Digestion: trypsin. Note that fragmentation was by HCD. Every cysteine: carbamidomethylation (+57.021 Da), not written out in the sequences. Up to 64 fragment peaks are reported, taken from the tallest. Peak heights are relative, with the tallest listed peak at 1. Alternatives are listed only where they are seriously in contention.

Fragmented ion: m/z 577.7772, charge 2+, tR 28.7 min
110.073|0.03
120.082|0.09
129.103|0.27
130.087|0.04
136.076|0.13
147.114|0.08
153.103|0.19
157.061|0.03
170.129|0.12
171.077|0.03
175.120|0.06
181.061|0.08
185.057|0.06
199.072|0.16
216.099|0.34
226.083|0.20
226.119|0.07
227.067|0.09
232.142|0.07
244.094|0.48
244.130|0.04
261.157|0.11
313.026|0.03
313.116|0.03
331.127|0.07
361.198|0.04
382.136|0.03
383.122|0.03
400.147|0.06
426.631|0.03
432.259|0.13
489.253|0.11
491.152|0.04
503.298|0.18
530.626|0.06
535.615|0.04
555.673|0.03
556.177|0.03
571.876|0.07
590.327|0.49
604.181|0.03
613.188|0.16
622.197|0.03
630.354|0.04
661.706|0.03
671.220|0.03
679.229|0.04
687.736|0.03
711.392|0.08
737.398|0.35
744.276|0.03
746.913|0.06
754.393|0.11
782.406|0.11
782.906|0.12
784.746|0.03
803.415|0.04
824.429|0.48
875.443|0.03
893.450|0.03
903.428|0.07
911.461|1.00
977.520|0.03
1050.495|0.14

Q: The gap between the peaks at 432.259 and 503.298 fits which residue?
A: A difference of 71.039 is observed; it matches alanine (A), residue mass 71.037.

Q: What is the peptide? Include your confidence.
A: NESSFSASLGR
ID confidence: 99%
Other possibilities: none found

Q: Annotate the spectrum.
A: 120.082 (Imm-F), 175.120 (y1), 216.099 (a2), 226.083 (b2-18), 227.067 (b2-17), 232.142 (y2), 244.094 (b2), 313.116 (b3-18), 331.127 (b3), 400.147 (b4-18), 432.259 (y4), 503.298 (y5), 590.327 (y6), 737.398 (y7), 824.429 (y8), 893.450 (y9-18), 911.461 (y9)

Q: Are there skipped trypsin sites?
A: The peptide contains none.